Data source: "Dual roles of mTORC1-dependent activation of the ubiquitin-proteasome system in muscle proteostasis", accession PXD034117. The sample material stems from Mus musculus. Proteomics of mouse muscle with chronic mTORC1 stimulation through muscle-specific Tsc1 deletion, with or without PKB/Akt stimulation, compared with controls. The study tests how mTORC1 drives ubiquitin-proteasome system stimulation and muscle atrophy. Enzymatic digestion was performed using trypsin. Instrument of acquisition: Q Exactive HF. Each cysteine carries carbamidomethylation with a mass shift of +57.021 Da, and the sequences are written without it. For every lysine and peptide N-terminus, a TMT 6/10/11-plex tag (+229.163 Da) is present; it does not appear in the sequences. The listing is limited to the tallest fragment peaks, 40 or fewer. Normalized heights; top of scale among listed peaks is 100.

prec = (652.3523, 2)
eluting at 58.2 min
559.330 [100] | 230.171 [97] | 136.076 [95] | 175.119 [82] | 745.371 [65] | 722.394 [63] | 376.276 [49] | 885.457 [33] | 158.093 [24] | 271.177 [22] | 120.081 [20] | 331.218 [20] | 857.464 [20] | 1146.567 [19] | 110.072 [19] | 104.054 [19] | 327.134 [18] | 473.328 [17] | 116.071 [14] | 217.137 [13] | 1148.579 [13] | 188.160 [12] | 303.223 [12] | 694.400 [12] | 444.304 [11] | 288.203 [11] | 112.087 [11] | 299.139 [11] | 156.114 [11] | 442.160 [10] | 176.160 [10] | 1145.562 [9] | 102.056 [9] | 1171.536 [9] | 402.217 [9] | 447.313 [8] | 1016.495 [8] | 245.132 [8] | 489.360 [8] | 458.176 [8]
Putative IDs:
- TLDYYMLR (99%)
Chemical formula: C57[13C]4H95N12[15N]O16S; Error: +4.3 ppm; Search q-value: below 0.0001; From protein: Talin-2 (Tln2, Q71LX4); Organism: Mus musculus; Order not shown by the fragments: none
Assignments:
104.054 → imm M
112.087 → imm R-NH3
136.076 → imm Y
158.093 → y1-NH3
175.119 → y1
217.137 → internal-ML-CO
230.171 → tag ion
245.132 → internal-ML
271.177 → y2-NH3
288.203 → y2
299.139 → internal-YY-CO
303.223 → a1
327.134 → internal-YY
331.218 → b1
402.217 → y3-NH3
442.160 → internal-DYY
444.304 → b2
458.176 → internal-YYM
559.330 → b3
694.400 → a4
722.394 → b4
745.371 → y5
857.464 → a5
885.457 → b5
1016.495 → b6